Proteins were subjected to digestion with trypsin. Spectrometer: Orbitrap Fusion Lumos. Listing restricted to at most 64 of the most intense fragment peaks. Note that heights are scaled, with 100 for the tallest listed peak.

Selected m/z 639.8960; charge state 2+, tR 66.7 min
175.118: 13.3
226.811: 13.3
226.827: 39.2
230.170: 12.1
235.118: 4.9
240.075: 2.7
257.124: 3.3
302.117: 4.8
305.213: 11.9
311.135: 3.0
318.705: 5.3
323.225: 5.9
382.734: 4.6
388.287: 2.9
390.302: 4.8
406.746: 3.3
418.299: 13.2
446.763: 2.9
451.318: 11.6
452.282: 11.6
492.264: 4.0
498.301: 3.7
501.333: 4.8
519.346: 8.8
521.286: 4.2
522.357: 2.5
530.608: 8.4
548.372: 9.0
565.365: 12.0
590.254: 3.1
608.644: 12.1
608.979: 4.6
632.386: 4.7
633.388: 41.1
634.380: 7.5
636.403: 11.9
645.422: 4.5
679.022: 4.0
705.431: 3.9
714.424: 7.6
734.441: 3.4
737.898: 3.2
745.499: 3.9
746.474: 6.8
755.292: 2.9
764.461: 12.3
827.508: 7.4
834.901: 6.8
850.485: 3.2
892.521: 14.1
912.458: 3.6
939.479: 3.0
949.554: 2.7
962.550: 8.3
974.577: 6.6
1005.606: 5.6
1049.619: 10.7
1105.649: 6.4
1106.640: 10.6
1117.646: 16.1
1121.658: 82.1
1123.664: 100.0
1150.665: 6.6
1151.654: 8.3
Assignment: (tmtpro)-FIAQQIVR, fairly high, 90%
Molecular formula: C53[13C]7H100N14[15N]2O14 | Mass error: -0.5 ppm | Intensity explained: 17% | Bonds covered: 7 of 7 | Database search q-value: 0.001 | Neutral mass: 1277.777 Da | Order taken from the database: none
Interpreted peaks:
175.118: 13.3 [y1]
226.811: 13.3 [?]
226.827: 39.2 [?]
230.170: 12.1 [?]
235.118: 4.9 [?]
240.075: 2.7 [?]
257.124: 3.3 [?]
302.117: 4.8 [?]
305.213: 11.9 [cleaved tag]
311.135: 3.0 [?]
318.705: 5.3 [?]
323.225: 5.9 [?]
382.734: 4.6 [?]
388.287: 2.9 [?]
390.302: 4.8 [?]
406.746: 3.3 [?]
418.299: 13.2 [?]
446.763: 2.9 [?]
451.318: 11.6 [?]
452.282: 11.6 [b1]
492.264: 4.0 [?]
498.301: 3.7 [y4-NH3]
501.333: 4.8 [?]
519.346: 8.8 [?]
521.286: 4.2 [?]
522.357: 2.5 [?]
530.608: 8.4 [?]
548.372: 9.0 [?]
565.365: 12.0 [b2]
590.254: 3.1 [?]
608.644: 12.1 [?]
608.979: 4.6 [?]
632.386: 4.7 [?]
633.388: 41.1 [?]
634.380: 7.5 [?]
636.403: 11.9 [b3]
645.422: 4.5 [?]
679.022: 4.0 [?]
705.431: 3.9 [?]
714.424: 7.6 [y6]
734.441: 3.4 [?]
737.898: 3.2 [?]
745.499: 3.9 [?]
746.474: 6.8 [?]
755.292: 2.9 [?]
764.461: 12.3 [b4]
827.508: 7.4 [y7]
834.901: 6.8 [?]
850.485: 3.2 [?]
892.521: 14.1 [b5]
912.458: 3.6 [?]
939.479: 3.0 [?]
949.554: 2.7 [?]
962.550: 8.3 [?]
974.577: 6.6 [?]
1005.606: 5.6 [b6]
1049.619: 10.7 [?]
1105.649: 6.4 [?]
1106.640: 10.6 [?]
1117.646: 16.1 [?]
1121.658: 82.1 [?]
1123.664: 100.0 [?]
1150.665: 6.6 [?]
1151.654: 8.3 [?]